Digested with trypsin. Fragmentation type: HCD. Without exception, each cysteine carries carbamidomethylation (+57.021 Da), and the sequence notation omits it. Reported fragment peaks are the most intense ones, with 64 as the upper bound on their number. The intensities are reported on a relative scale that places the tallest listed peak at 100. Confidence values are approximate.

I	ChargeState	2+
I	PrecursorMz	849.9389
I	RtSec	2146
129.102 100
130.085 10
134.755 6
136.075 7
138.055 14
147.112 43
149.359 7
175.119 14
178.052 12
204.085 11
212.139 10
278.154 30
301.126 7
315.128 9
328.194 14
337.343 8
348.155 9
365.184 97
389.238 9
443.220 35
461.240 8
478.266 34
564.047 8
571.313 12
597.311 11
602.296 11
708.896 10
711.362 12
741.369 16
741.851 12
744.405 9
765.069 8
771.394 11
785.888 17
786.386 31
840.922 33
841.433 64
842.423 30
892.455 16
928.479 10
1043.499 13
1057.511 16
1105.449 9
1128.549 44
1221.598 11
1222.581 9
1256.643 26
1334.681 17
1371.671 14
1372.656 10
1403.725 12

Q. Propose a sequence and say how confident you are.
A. KAQDKAESYSLISMK [0.99]

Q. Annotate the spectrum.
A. y(1) 147.11, y(2) 278.15, y(3) 365.18, y(4) 478.27, y(7) 841.43, y(8) 928.48, y(9) 1057.51, y(10) 1128.55, y(11) 1256.64, y(12) 1371.67, y(14)^2+ 785.89, b(3) 328.19, b(4) 443.22, b(5) 571.31, b(7) 771.39, b(11) 1221.60, b(12) 1334.68, b(13)^2+ 711.36, y(1)-H2O 129.10, y(1)-NH3 130.09, y(3)-NH3 348.16, y(4)-NH3 461.24, y(13)-H2O^2+ 741.37, y(13)-NH3^2+ 741.85, b(11)-H2O^2+ 602.30, parent-H2O^2+ 840.92, int AQD 315.13, Imm-Y 136.08, y(14)^2+ isotope 786.39